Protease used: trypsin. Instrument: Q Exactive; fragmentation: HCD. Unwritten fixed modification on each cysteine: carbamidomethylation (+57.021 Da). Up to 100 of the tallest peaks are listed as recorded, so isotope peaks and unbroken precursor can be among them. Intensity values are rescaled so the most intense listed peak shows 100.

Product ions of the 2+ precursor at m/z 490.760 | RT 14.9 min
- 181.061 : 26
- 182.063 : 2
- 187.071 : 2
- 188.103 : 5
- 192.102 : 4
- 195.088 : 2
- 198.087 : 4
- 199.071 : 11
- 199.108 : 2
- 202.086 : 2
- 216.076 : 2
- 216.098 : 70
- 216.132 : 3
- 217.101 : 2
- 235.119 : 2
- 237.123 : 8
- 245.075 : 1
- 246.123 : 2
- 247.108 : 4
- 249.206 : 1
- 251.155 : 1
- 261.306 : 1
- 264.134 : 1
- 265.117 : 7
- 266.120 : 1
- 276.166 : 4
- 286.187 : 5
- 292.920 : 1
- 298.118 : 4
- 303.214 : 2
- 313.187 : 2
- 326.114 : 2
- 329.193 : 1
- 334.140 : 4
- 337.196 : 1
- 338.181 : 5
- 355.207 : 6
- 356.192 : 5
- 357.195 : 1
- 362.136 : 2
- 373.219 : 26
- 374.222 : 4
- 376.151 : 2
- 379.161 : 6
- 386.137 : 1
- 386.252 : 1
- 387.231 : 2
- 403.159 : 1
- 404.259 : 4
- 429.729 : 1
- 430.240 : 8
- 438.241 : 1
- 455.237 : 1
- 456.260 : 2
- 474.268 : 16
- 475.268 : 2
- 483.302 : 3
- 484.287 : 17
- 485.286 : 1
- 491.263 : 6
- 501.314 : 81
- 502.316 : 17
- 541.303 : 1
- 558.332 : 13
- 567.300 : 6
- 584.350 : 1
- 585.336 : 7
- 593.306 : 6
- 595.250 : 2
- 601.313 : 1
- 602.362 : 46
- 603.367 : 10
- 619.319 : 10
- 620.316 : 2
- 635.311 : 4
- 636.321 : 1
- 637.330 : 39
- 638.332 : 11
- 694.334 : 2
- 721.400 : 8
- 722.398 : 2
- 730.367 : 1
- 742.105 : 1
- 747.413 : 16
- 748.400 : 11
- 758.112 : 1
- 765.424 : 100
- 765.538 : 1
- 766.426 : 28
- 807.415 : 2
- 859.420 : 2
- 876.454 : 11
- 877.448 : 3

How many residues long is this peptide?
Residues: 8.

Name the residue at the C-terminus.
Lysine (K).

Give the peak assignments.
y2 +RK = 303.21, y3 +T = 404.26, y4 +P = 501.31, y5 +T = 602.36, y6 +Y = 765.42, b2 +SQ = 216.10, b3 +Y = 379.16, y2-NH3 = 286.19, y3-H2O = 386.25, y3-NH3 = 387.23, y4-H2O = 483.30, y4-NH3 = 484.29, y5-H2O = 584.35, y5-NH3 = 585.34, y6-H2O = 747.41, y6-NH3 = 748.40, y7-NH3 = 876.45, y7-H2O(2+) = 438.24, b2-H2O = 198.09, b2-NH3 = 199.07, b3-NH3 = 362.14, a2 = 188.10, internal TP = 199.11, internal YT-CO = 237.12, internal YT-H2O = 247.11, internal YT = 265.12, internal PTR-H2O = 337.20, internal PTR = 355.21, internal TPTR = 456.26, b2 iso1 = 217.10, internal YT iso1 = 266.12, y4 iso1 = 502.32, y5 iso1 = 603.37, y6 iso1 = 766.43

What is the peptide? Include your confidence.
1. SQYTPTRK 99%

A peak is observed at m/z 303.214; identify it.
Assignment for m/z 303.214: y2, i.e. the last 2 residues (RK), charge 1+.

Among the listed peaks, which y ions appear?
y2, y3, y4, y5 and y6.

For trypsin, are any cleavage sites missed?
Uncut after R7; total 1.